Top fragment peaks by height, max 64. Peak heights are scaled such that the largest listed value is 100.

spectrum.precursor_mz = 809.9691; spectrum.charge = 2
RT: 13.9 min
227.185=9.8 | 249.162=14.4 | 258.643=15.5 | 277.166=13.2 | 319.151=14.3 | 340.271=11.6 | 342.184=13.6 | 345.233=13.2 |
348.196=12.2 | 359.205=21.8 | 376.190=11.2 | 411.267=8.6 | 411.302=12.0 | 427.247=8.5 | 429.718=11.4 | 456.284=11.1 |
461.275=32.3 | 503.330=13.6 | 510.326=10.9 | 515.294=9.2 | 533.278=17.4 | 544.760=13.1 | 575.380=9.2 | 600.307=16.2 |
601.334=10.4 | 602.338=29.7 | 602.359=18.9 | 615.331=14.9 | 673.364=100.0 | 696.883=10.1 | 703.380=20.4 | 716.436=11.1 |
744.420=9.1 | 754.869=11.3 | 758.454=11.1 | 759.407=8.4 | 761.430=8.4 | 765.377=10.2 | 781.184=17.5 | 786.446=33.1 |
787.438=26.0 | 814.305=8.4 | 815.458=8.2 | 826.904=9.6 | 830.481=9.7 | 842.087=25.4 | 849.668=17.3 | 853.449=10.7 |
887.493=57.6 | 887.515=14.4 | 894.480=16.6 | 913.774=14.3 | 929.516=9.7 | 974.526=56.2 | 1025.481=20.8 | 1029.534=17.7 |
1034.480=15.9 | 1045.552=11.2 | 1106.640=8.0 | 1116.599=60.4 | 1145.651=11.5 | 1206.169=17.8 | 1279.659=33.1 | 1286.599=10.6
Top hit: LLIYAASTLASGVPSR
Certainty: firm, 99%
Mods: none; Elemental formula: C73H123N19O22; Theoretical neutral mass: 1617.9090 Da; Precursor mass error: +9.0 ppm; Bond coverage: 10 of 15; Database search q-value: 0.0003; Precursor neutral mass: 1617.924 Da; Order taken from the database: A10-S11, G12-V13, P14-R16
Assignments:
359.205 y3
515.294 y5
673.364 y7
786.446 y8
887.493 y9
974.526 y10
1045.552 y11
1116.599 y12
1279.659 y13
696.883 y14 2+
744.420 y15-H2O 2+
815.458 b8-H2O
461.275 internal LIYA

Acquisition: Proteolytic enzyme: trypsin.